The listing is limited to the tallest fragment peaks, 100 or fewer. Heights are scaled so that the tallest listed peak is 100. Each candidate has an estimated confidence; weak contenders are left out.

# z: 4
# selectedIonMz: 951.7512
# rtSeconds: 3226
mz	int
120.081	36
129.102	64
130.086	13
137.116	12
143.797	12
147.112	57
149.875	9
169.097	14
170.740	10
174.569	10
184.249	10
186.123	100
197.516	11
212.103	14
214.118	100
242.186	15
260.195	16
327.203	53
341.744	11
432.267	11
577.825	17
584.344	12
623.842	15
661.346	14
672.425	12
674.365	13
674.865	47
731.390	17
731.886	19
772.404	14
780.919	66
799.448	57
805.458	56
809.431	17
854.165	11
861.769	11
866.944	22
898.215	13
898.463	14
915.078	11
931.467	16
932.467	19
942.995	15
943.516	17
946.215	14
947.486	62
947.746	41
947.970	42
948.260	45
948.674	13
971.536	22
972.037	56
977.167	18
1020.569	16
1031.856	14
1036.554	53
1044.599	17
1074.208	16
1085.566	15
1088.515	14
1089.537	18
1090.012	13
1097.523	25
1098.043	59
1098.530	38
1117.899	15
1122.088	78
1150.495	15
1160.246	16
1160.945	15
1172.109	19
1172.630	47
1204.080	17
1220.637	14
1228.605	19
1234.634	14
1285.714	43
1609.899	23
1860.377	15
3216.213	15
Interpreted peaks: y1 (147.112), y2 (260.195), y6 (672.425), y10 (1172.630), y11 (1285.714), y14 (1609.899), y14^2 (805.458), y18^2 (971.536), y21^2 (1122.088), y33^4 (898.215), b2 (214.118), b3 (327.203), b5 (584.344), b11^2 (623.842), b12^2 (674.365), b13^2 (731.390), b14^2 (780.919), b15^2 (809.431), b16^2 (866.944), b17^2 (931.467), b21^2 (1097.523), y1-H2O (129.102), y1-NH3 (130.086), y2-H2O (242.186), y10-H2O^2 (577.825), b14-NH3^2 (772.404), a2 (186.123), internal AP (169.097), internal PN (212.103), imm(F) (120.081), b12^2 13C (674.865), b13^2 13C (731.886), y33^4 13C (898.463), y18^2 13C (972.037)
Interpretation: NVIKEKYGKDATNVGDEGGFAPNILENKEGLELLK via the M+1 peak (prob. 90%)
Modifications: none | Calculated monoisotopic mass: 3801.9789 Da | From protein: Alpha-enolase (ENO1, P06733) | Position in protein: 194-228 | Measured neutral mass: 3802.976 Da (M+1 peak) | Order not shown by the fragments: N1-V2, K4-E5, K6-A11, G18-A21, P22-I24, E26-E29, G30-L33

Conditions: The sample comes from Homo sapiens. Conditions of this sample: material: cell lysate; method: SILAC, Q Exactive; silac pair: MCF-10A vs MCF-7. Protein digestion was performed with trypsin. Fragmented by HCD.